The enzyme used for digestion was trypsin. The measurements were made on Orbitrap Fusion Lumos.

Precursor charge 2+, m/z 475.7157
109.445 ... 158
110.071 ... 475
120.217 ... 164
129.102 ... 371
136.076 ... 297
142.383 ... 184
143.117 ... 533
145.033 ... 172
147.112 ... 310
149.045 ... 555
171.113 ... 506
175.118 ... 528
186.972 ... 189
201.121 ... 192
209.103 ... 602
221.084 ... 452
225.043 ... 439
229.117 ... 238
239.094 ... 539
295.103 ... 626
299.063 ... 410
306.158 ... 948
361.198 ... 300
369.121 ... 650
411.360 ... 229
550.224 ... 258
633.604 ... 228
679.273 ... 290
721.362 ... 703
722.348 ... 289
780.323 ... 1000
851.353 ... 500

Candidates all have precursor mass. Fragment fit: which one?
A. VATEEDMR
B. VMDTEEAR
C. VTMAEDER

Choice A, VATEEDMR. Matched ions (b and y): 7 for A, 2 for B and 3 for C.

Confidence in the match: 0.99
Fragment annotation:
y1 175.12
y2 306.16
y4 550.22
y5 679.27
y6 780.32
y7 851.35
b2 171.11
a2 143.12